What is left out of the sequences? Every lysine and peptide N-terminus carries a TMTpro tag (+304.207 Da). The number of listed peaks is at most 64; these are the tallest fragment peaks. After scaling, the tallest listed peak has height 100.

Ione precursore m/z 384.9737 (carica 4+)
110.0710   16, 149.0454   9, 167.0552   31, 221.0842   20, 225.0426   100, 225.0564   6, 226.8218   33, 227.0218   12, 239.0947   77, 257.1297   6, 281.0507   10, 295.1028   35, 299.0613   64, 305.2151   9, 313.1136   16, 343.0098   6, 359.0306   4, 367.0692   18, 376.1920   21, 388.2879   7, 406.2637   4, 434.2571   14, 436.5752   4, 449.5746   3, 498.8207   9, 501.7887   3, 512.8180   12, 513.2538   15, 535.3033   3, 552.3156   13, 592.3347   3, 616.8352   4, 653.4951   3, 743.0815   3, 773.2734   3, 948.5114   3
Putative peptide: ETGKHNSR
P(correct): 0.99
Next best: none close
Calculated mass: 1535.8665 Da
Precursor error: -0.5 ppm
Backbone bonds with an ion: 4 of 7
Taxon: Bdellovibrio bacteriovorus
Observed mass: 1535.866 Da
Peak identities: 376.1920: y3 +NSR | 513.2538: y4 +H | 257.1297: y4++ | 501.7887: y6++ +GK | 552.3156: y7++ +T | 434.2571: b1 +E | 535.3033: b2 +T | 512.8180: b4++ +GK | 406.2637: a1 | 110.0710: imm(H) | 305.2151: cleaved tag

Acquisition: The sample material stems from Bdellovibrio bacteriovorus HD100. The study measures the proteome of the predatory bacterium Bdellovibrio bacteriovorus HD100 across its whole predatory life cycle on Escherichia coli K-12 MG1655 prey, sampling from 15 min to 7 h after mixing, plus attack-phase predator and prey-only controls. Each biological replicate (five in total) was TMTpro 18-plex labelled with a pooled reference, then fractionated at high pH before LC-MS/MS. Experimental condition: strain: HD100 and K-12 MG1655; material: cell pellet; genotype: wild type; medium: Ca/HEPES buffer. Proteolysis: trypsin. Instrument | Orbitrap Fusion Lumos.